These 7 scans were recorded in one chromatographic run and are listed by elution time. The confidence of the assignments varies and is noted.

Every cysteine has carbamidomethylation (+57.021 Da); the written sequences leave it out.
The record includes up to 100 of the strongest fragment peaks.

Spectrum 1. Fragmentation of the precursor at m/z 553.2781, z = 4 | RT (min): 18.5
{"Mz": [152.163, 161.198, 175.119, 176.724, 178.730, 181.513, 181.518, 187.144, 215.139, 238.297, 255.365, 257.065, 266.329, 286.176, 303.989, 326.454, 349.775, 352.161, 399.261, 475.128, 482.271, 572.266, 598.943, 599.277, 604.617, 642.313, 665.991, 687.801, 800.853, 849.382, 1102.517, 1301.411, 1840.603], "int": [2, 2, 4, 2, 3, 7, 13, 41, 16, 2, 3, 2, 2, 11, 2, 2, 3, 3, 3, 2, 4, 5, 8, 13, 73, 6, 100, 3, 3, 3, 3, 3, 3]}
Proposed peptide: TIALPPSRPSGQDRDGGGGSER, 90%
Explained peaks: 175.119: y1; 187.144: a2; 215.139: b2; 286.176: b3; 399.261: b4; 572.266: y17^3; 604.617: y18^3; 642.313: y19^3; 665.991: y20^3; 687.801: y14^2; 800.853: y16-NH3^2; 849.382: y17-NH3^2

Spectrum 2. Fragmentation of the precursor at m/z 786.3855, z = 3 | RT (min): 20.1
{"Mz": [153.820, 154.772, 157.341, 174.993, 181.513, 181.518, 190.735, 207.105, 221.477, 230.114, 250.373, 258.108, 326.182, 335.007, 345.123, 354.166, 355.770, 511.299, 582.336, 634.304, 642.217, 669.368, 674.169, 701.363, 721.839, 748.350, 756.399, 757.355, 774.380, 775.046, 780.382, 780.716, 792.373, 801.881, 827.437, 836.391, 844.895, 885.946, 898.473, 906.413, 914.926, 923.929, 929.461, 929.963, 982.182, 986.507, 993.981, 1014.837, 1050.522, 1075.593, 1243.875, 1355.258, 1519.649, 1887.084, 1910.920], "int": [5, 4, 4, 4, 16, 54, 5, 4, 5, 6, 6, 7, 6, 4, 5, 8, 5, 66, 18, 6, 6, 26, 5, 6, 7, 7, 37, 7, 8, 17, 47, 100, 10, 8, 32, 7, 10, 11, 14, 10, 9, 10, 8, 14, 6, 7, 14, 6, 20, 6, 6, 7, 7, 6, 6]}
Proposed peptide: QELESLRNGNGSSSAASSAPAPAR, 90%
Explained peaks: 230.114: a2; 258.108: b2; 326.182: y3-NH3; 354.166: b3-NH3; 511.299: y5; 582.336: y6; 634.304: b12-H2O^2; 669.368: y7; 756.399: y8; 757.355: b15-NH3^2; 780.382: precursor-H2O^3; 780.716: precursor-NH3^3; 792.373: b16-H2O^2; 827.437: y9; 844.895: b17^2; 885.946: y19^2; 898.473: y10; 914.926: b19-H2O^2; 923.929: b19^2; 929.461: y20^2; 929.963: y20^2 iso1; 993.981: y21^2; 1050.522: y22^2

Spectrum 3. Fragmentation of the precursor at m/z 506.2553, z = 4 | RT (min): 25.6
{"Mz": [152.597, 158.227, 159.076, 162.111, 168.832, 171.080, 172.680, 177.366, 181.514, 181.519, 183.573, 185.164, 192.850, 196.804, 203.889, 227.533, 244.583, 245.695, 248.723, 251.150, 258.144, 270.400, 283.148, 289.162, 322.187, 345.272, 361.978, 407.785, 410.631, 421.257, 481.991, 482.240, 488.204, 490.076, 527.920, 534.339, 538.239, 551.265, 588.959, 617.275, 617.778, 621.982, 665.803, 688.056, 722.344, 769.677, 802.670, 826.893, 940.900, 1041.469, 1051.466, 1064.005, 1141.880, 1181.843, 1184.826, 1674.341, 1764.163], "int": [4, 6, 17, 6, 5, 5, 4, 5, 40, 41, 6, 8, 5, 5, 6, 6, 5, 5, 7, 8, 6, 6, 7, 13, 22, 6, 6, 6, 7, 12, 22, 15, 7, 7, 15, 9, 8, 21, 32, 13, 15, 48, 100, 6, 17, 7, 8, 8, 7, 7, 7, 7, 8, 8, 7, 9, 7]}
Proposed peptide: SAVIAHLPSAAEEADRDGGR, 90%
Explained peaks: 159.076: b2; 258.144: b3; 289.162: y3; 322.187: internal IAH; 421.257: internal VIAH; 538.239: y10^2; 551.265: y16^3; 588.959: y17^3; 617.275: y12^2; 617.778: y12^2 iso1; 621.982: y18^3; 665.803: y13^2; 722.344: y14^2

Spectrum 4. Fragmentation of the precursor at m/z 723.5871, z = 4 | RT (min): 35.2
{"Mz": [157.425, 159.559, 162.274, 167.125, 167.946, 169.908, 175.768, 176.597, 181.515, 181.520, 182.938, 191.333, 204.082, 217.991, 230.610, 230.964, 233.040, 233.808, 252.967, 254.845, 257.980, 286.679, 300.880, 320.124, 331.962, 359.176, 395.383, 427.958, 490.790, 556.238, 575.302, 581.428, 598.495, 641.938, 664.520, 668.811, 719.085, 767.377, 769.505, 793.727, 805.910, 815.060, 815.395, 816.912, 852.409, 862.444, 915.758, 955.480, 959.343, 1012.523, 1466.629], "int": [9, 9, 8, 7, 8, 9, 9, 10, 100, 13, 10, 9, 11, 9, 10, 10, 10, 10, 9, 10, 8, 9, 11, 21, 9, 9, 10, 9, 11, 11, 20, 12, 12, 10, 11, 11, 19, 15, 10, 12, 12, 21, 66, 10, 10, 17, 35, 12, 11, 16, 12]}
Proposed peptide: FGDEGSEM[Oxidation]LADIRPNEDHGKEYIPR, 60%
Explained peaks: 320.124: b3; 575.302: y14^3; 719.085: precursor-H2O^4; 805.910: y13^2; 815.060: y21^3; 862.444: y14^2; 955.480: y16^2

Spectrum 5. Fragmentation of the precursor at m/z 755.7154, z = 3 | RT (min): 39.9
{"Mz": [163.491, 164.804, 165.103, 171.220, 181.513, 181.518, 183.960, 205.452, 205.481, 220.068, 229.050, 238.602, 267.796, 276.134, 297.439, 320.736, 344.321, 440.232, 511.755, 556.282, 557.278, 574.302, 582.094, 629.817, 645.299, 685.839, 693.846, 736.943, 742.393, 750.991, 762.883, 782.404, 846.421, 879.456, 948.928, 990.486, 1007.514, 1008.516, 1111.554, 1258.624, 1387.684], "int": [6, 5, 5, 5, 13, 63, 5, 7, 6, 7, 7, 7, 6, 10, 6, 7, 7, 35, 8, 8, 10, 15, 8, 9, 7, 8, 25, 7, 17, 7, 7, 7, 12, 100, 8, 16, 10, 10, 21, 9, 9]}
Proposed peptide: KSMVQPAPGSGAFQPFTSNVSK, 90%
Explained peaks: 276.134: internal FQ; 440.232: y8^2; 511.755: b11-H2O^2; 556.282: b12^2; 557.278: b5-NH3; 574.302: b5; 629.817: b13^2; 693.846: b14^2; 742.393: b7; 782.404: y7; 846.421: y17^2; 879.456: y8; 990.486: y9-NH3; 1007.514: y9; 1008.516: y9 iso1; 1111.554: b12; 1258.624: b13

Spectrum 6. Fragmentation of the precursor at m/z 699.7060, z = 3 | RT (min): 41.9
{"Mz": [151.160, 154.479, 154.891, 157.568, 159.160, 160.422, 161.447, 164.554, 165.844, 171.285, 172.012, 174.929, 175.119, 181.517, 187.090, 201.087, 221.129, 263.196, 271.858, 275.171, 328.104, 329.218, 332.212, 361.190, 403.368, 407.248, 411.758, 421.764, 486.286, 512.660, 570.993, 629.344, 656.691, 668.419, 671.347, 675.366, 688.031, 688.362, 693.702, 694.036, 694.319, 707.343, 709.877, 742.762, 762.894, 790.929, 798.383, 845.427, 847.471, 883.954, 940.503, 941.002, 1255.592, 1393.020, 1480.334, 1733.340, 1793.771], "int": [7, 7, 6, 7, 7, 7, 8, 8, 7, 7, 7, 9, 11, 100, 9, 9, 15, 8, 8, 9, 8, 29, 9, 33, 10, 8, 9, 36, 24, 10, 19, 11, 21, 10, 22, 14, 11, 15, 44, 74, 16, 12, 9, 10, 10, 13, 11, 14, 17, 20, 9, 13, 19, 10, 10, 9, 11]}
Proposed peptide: EAGELRNQVEELRIEVGR, 90%
Explained peaks: 175.119: y1; 201.087: b2; 421.764: y7^2; 486.286: y8^2; 656.691: y17^3; 693.702: precursor-H2O^3; 694.036: precursor-NH3^3; 762.894: b13^2; 790.929: y13-NH3^2; 847.471: y14-NH3^2; 883.954: b15^2; 940.503: y16-NH3^2; 941.002: y16-NH3^2 iso1; 1255.592: b11

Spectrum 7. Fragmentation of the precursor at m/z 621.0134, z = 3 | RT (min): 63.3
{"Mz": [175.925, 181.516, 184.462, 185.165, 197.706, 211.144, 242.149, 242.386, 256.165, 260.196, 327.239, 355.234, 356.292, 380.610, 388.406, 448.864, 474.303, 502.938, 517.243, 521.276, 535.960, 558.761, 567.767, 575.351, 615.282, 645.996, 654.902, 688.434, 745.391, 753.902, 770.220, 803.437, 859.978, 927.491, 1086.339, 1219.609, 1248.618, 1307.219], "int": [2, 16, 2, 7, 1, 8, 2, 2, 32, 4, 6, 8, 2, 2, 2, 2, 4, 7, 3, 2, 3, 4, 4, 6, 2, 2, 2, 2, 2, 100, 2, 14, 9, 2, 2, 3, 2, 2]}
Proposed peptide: AALVPYRDQIMETLLK, 90%
Explained peaks: 242.149: internal QI; 256.165: b3; 260.196: y2; 327.239: a4; 355.234: b4; 535.960: y13^3; 745.391: y12-NH3^2; 753.902: y12^2; 803.437: y13^2; 859.978: y14^2

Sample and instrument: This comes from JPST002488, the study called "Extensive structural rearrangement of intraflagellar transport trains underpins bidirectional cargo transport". Sample source (organism): Chlamydomonas reinhardtii. Enzyme: trypsin. The instrument was Orbitrap Eclipse.